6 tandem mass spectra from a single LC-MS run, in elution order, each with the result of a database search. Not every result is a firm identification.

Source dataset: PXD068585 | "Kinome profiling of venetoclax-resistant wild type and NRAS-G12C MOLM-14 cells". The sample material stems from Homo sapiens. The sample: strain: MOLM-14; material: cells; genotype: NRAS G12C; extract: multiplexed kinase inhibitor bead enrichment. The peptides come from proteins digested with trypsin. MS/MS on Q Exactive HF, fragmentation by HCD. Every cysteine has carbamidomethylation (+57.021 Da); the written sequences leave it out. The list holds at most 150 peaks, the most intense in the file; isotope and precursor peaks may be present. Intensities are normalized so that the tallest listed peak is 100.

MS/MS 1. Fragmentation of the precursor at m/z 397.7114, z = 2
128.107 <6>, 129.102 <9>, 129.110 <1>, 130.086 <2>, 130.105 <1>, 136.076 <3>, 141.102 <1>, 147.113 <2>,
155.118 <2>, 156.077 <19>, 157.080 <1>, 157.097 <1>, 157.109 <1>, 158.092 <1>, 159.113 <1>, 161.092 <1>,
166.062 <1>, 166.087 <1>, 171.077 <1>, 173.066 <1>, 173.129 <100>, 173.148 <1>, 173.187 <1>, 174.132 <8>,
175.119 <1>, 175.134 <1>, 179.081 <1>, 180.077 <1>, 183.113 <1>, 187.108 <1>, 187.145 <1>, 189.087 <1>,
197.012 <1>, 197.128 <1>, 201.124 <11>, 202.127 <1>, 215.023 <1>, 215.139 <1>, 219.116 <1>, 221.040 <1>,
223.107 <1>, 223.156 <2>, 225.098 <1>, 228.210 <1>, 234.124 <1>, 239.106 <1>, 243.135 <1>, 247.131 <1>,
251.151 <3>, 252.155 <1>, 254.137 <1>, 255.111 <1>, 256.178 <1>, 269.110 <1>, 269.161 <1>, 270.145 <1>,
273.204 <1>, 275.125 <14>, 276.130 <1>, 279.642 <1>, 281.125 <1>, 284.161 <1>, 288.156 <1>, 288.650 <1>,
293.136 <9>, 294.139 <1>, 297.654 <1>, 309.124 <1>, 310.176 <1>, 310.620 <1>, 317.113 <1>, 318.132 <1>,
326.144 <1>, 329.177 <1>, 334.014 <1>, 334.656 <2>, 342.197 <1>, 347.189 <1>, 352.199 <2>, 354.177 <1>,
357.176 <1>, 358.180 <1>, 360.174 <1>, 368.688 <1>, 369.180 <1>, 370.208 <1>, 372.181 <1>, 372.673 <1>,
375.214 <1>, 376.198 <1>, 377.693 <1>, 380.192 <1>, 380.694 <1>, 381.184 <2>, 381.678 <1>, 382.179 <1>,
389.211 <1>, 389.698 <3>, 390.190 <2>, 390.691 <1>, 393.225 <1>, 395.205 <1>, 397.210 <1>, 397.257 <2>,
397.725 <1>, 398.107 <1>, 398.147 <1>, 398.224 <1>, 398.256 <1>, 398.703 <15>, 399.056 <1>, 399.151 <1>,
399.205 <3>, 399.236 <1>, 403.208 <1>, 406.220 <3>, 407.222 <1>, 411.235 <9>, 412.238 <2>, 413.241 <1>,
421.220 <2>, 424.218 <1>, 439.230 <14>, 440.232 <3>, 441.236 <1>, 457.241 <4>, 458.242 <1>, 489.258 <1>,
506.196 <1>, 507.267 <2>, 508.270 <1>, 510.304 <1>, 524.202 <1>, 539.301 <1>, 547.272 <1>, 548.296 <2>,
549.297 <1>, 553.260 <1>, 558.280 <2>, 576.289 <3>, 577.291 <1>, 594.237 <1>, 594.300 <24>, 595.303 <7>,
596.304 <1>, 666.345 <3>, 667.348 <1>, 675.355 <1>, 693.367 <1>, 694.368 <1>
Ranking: {"TVSTLHH": "near certain"}
Modified residues: none; Molecular formula: C34H55N11O11; Observed mass: 793.408 Da; Residues the ladder does not order: none
Identified fragments:
- 173.129: a2
- 594.300: y5
- 156.077: y1
- 275.125: y2-18
- 439.230: int(STLH)
- 201.124: b2
- 293.136: y2
- 174.132: a2 M+1
- 595.303: y5 M+1
- 440.232: int(STLH) M+1
- 251.151: int(LH)
- 576.289: y5-18
- 406.220: y3
- 507.267: y4
- 352.199: int(TLH)
- 223.156: int(LH-28)
- 294.139: y2 M+1
- 596.304: y5 M+2
- 202.127: b2 M+1
- 276.130: y2-18 M+1
- 157.080: y1 M+1
- 577.291: y5-18 M+1
- 189.087: int(ST)
- 297.654: y5(2+)
- 693.367: y6
- 159.113: int(VS-28)
- 187.108: int(VS)
- 288.156: b3
- 407.222: y3 M+1
- 215.139: int(TL)
- 270.145: b3-18
- 171.077: int(ST-18)
- 508.270: y4 M+1
- 161.092: int(ST-28)
- 254.137: y4(2+)
- 347.189: y6(2+)
- 175.134: a2 M+2
- 252.155: int(LH) M+1
- 694.368: y6 M+1
- 441.236: int(STLH) M+2
- 183.113: b2-18
- 489.258: y4-18
- 675.355: y6-18
- 288.650: y5-18(2+)
- 197.128: int(TL-18)
- 187.145: int(TL-28)

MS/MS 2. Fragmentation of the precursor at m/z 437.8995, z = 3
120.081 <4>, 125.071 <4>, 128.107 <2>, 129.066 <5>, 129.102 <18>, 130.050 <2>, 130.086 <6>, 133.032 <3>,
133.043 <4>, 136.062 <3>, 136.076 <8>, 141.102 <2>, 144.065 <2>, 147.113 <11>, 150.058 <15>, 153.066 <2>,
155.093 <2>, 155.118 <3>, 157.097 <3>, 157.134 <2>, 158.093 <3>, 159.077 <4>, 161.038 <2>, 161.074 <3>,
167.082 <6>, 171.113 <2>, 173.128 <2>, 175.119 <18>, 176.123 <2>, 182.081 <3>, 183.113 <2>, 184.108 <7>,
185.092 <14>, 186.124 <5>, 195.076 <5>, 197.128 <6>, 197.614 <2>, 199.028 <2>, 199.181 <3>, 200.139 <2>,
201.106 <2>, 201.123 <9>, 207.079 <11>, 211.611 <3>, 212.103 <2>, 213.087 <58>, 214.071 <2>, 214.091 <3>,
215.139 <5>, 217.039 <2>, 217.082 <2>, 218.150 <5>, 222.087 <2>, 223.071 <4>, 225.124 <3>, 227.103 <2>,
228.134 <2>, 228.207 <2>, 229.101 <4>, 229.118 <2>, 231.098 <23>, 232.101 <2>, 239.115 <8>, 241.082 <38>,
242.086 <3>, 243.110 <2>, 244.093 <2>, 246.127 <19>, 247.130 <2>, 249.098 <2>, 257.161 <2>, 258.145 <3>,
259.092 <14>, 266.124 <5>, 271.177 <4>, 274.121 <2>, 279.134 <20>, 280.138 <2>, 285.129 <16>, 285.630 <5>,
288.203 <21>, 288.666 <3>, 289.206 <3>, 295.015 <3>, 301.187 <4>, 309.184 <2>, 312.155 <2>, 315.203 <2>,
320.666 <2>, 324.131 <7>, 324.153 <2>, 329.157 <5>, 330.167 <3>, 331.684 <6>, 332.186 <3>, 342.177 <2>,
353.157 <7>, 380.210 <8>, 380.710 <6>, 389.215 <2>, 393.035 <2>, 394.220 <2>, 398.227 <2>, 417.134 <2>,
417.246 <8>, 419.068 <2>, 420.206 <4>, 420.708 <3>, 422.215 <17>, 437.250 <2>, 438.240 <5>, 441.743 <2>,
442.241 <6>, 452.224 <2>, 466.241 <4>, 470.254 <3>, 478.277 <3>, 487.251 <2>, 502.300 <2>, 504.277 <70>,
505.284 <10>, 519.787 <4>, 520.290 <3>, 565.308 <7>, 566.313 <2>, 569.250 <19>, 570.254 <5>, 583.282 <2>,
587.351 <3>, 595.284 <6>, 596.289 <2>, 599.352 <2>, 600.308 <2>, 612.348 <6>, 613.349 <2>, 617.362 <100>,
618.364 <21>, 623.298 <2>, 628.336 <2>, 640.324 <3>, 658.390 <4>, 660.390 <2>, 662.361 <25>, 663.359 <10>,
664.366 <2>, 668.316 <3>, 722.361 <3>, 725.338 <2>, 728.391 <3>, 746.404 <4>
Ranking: {"CIVGSHAVNGVAK": "likely"}
Observed mass: 1310.677 Da
Identified fragments:
- 246.127: a2
- 129.102: y1-18
- 147.113: y1
- 201.123: y2-17
- 130.086: y1-17
- 218.150: y2
- 519.787: y11(2+)
- 133.043: a1
- 658.390: y7
- 520.290: y11(2+) M+1
- 587.351: y6
- 470.254: y10(2+)
- 725.338: b7
- 398.227: y8(2+)
- 274.121: b2
- 200.139: y2-18
- 441.743: y9(2+)
- 247.130: a2 M+1

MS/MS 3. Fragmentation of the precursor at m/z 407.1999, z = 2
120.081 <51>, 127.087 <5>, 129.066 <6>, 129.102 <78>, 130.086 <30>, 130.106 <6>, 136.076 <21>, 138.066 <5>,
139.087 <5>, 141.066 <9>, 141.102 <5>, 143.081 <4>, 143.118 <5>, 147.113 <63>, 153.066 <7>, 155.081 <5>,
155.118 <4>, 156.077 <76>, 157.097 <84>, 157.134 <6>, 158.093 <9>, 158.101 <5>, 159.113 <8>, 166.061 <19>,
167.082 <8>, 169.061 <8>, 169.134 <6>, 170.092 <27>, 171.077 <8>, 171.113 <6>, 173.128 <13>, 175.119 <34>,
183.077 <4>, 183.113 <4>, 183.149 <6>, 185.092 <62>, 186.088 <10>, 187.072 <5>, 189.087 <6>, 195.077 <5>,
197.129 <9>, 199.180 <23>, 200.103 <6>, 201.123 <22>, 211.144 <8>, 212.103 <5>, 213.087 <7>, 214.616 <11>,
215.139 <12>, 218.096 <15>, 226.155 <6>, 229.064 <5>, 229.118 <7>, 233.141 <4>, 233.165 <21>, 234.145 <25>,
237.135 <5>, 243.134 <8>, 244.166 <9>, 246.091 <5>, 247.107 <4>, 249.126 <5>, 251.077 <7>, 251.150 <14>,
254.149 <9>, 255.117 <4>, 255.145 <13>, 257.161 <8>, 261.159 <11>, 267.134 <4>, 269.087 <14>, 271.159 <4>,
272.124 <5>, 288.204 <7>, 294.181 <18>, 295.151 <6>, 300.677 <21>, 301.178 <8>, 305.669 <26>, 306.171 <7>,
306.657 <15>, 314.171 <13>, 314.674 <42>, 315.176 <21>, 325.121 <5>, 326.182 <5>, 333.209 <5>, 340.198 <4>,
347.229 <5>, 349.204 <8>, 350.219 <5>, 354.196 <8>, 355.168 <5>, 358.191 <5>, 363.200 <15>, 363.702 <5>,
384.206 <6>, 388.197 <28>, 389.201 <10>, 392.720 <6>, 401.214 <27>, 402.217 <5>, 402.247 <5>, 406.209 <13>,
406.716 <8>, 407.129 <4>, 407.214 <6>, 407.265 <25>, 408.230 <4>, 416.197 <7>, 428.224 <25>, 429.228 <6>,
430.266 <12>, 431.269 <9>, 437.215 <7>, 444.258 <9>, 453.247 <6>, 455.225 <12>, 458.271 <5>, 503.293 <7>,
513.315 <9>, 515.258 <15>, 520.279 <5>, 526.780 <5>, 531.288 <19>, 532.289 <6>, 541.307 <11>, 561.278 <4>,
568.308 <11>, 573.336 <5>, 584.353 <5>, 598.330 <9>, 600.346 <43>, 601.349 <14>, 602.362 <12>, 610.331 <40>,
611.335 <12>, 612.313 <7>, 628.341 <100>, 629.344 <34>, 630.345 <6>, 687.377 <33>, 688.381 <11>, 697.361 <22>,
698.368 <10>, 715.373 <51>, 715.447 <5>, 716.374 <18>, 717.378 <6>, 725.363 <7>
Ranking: unassigned
Observed mass: 812.385 Da

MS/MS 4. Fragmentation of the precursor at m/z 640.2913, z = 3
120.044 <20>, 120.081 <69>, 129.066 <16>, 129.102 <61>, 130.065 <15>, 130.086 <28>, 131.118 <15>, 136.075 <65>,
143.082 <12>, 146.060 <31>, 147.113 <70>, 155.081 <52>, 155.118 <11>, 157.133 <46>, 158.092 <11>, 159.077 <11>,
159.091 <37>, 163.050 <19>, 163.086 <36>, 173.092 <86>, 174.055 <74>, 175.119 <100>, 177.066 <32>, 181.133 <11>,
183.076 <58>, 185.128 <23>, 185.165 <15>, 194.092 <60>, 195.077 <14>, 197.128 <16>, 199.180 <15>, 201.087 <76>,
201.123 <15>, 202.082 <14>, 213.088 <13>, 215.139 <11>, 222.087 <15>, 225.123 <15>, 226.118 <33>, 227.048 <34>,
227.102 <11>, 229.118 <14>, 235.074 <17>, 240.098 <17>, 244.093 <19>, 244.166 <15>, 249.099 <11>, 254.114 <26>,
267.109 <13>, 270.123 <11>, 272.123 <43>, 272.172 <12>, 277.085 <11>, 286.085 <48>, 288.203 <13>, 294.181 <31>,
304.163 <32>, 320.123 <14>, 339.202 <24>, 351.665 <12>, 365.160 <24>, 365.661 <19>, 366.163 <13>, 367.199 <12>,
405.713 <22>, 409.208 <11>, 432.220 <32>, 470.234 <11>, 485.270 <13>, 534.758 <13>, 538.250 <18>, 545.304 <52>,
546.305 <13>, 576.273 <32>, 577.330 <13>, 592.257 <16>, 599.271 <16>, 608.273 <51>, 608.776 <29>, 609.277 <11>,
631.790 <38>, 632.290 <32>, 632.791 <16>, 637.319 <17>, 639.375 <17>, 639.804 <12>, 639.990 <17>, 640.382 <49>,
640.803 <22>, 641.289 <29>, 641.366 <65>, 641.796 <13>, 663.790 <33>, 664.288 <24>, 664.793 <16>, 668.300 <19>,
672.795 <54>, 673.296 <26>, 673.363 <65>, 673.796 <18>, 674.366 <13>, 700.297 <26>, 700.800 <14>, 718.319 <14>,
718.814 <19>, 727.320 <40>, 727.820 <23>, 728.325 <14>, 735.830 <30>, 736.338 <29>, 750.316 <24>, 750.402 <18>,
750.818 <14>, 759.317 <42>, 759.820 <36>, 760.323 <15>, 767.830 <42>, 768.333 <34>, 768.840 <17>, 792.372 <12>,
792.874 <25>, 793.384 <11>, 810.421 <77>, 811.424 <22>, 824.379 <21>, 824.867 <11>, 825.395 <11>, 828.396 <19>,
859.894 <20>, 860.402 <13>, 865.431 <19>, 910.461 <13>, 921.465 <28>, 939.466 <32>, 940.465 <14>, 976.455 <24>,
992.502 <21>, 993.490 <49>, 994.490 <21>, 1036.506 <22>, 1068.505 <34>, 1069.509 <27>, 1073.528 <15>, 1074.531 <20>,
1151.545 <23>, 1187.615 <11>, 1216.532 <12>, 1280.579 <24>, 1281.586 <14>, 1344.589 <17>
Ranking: {"EAALW[Trp->Kynurenin]EM[Oxidation]EEHQLQER": "very likely"}
Modified residues: oxidation to kynurenine on W5 and oxidation on M7; Molecular formula: C80H123N23O30S; Observed mass: 1917.852 Da; Residues the ladder does not order: E1-A2
Identified fragments:
- 175.119: y1
- 173.092: a2
- 810.421: y6
- 201.087: b2
- 673.363: y5
- 183.076: b2-18
- 672.795: y10(2+)
- 545.304: y4
- 608.273: y9(2+)
- 272.123: b3
- 767.830: y11(2+)
- 759.317: y11-17(2+)
- 159.091: imm(W)
- 759.820: y11-17(2+) M+1
- 1068.505: y8
- 768.333: y11(2+) M+1
- 663.790: y10-18(2+)
- 304.163: y2
- 939.466: y7
- 432.220: y3
- 576.273: y9-64(2+)
- 735.830: y11-64(2+)
- 736.338: y11-64(2+) M+1
- 608.776: y9(2+) M+1
- 1069.509: y8 M+1
- 254.114: b3-18
- 673.296: y10(2+) M+1
- 664.288: y10-18(2+) M+1
- 1280.579: y10-64
- 1151.545: y9-64
- 811.424: y6 M+1
- 405.713: y6(2+)
- 824.379: y12(2+)
- 859.894: y13(2+)
- 673.796: y10(2+) M+2
- 1344.589: y10
- 768.840: y11(2+) M+2
- 664.793: y10-18(2+) M+2
- 599.271: y9-18(2+)
- 760.323: y11-17(2+) M+2
- 940.465: y7 M+1
- 1281.586: y10-64 M+1
- 860.402: y13(2+) M+1
- 674.366: y5 M+1
- 546.305: y4 M+1
- 534.758: y8(2+)
- 792.372: y12-64(2+)
- 367.199: b4-18
- 609.277: y9(2+) M+2
- 158.092: y1-17
- 470.234: y7(2+)

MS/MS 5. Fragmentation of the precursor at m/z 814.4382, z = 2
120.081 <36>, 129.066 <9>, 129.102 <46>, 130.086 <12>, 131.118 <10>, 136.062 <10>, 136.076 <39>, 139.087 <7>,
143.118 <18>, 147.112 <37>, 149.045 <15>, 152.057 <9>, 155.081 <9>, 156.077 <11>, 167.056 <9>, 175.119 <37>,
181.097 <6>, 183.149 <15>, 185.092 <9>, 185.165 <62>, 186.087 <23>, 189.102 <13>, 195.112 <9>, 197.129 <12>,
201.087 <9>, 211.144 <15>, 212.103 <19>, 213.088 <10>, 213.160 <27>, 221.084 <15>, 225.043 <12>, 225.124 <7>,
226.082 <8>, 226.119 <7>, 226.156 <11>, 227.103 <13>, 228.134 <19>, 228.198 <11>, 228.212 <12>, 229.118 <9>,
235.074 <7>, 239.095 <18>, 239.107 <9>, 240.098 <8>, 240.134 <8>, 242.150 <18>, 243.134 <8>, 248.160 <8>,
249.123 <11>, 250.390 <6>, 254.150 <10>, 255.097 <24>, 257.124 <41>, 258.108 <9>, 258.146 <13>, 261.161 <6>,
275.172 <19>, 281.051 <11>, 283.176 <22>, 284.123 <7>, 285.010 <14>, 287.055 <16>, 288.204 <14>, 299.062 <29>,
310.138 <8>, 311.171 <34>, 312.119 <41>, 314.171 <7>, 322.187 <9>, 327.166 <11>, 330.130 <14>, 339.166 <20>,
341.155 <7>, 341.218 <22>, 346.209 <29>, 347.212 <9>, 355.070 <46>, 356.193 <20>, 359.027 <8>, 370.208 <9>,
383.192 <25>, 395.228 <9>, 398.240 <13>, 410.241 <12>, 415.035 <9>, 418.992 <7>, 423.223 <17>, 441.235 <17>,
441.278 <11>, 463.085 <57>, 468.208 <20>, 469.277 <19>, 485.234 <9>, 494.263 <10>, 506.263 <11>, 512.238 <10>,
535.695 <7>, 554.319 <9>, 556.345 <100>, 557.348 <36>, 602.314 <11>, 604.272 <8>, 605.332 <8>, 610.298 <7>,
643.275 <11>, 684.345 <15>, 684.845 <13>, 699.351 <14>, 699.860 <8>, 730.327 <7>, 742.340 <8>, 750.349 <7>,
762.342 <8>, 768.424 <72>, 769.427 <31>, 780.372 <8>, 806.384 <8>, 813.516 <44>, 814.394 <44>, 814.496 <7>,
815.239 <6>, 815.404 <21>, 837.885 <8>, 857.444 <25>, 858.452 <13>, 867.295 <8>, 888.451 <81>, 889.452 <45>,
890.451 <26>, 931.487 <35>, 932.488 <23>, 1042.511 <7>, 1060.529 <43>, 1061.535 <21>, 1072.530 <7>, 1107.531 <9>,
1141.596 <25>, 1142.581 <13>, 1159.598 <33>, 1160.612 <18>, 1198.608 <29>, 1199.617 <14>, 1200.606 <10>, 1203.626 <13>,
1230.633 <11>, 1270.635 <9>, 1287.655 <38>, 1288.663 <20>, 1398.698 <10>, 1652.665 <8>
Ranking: {"VIQGAVEYPDPIAQK": "near certain"}
Modified residues: none; Molecular formula: C74H118N18O23; Observed mass: 1626.862 Da; Residues the ladder does not order: V1-I2, P9-D10, P11-I12
Identified fragments:
- 556.345: y5
- 768.424: y7
- 185.165: a2
- 129.102: y1-18
- 1060.529: y9
- 257.124: int(QGA)
- 136.076: imm(Y)
- 1287.655: y12
- 147.112: y1
- 557.348: y5 M+1
- 931.487: y8
- 1159.598: y10
- 769.427: y7 M+1
- 346.209: y3
- 213.160: b2
- 1141.596: y10-18
- 932.488: y8 M+1
- 341.218: b3
- 1061.535: y9 M+1
- 356.193: int(QGAV)
- 1288.663: y12 M+1
- 228.134: int(GAV)
- 275.172: y2
- 469.277: b5
- 423.223: int(PDPI)
- 699.351: y13-18(2+)
- 398.240: b4
- 1142.581: y10-17
- 258.146: y2-17
- 130.086: y1-17
- 410.241: int(PIAQ)
- 1230.633: y11
- 441.278: y4-18
- 494.263: int(PDPIA)
- 1398.698: y13-17
- 370.208: int(IQGA)
- 1270.635: y12-17
- 347.212: y3 M+1
- 310.138: int(PDP)
- 1042.511: y9-18
- 1072.530: b10

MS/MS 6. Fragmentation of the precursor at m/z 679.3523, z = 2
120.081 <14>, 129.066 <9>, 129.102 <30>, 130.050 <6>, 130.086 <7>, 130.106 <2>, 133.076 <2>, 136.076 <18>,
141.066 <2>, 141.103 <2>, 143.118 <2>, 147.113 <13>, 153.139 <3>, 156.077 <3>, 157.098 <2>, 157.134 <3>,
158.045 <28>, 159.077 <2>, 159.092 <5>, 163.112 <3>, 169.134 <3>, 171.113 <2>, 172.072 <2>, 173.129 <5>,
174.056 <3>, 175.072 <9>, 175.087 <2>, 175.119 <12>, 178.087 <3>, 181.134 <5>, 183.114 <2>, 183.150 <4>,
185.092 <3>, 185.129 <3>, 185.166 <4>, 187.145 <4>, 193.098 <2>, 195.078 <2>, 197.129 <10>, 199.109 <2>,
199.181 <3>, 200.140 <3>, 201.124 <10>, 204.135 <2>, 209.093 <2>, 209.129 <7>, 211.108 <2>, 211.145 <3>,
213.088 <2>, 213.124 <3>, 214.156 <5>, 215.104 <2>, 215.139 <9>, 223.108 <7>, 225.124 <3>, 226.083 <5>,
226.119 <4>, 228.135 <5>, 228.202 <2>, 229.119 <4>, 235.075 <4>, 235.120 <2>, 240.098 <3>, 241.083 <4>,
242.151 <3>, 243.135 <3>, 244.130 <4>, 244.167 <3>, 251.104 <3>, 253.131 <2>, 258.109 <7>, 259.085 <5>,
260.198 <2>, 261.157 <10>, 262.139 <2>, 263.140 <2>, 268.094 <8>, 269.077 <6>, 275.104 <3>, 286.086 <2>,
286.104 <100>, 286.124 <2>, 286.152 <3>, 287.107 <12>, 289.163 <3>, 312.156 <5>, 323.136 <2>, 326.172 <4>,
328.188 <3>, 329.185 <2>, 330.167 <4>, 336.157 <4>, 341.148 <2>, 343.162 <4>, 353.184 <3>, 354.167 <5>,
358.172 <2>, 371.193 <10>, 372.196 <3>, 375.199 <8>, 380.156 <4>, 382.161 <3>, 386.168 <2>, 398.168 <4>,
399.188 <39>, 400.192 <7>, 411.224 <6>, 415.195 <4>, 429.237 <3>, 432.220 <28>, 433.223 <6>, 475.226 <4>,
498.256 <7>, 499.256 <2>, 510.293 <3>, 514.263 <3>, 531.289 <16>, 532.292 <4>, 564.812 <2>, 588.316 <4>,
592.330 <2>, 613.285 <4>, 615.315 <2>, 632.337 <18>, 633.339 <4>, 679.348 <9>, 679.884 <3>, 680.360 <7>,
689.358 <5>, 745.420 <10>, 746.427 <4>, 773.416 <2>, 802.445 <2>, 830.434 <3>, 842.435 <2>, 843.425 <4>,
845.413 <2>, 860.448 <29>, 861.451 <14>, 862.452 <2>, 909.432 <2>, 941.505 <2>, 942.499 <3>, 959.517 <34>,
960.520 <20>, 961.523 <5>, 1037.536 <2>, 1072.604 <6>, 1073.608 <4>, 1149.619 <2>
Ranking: {"[Acetyl]-DQIVDLTVGNNK": "very likely"}
Modified residues: acetylation on the N-terminus; Molecular formula: C57H96N16O22; Observed mass: 1356.690 Da; Residues the ladder does not order: none
Identified fragments:
- 286.104: b2
- 399.188: b3
- 959.517: y9
- 129.102: y1-18
- 860.448: y8
- 158.045: b1
- 432.220: y4
- 960.520: y9 M+1
- 632.337: y6
- 531.289: y5
- 861.451: y8 M+1
- 147.113: y1
- 287.107: b2 M+1
- 745.420: y7
- 371.193: a3
- 197.129: int(LT-18)
- 261.157: y2
- 201.124: int(TV)
- 679.348: p(2+)
- 215.139: int(LT)
- 268.094: b2-18
- 375.199: y3
- 498.256: b4
- 130.086: y1-17
- 258.109: a2
- 400.192: b3 M+1
- 1072.604: y10
- 130.050: a1
- 269.077: b2-17
- 433.223: y4 M+1
- 173.129: int(TV-28)
- 214.156: int(QI-28)
- 312.156: int(DLT-18)
- 961.523: y9 M+2
- 746.427: y7 M+1
- 187.145: int(LT-28)
- 244.130: y2-17
- 229.119: int(DL)
- 330.167: int(DLT)
- 613.285: b5
- 843.425: y8-17
- 532.292: y5 M+1
- 415.195: y4-17
- 633.339: y6 M+1
- 1073.608: y10 M+1
- 242.151: int(QI)
- 514.263: y5-17
- 382.161: b3-17
- 942.499: y9-17
- 429.237: int(VDLT)
- 328.188: int(IVD)
- 372.196: a3 M+1
- 183.114: int(TV-18)
- 941.505: y9-18
- 499.256: b4 M+1
- 615.315: y6-17
- 358.172: y3-17
- 215.104: int(VD)
- 842.435: y8-18
- 130.106: y1-18 M+1
- 157.098: int(VG)
- 862.452: y8 M+2
- 172.072: int(GN)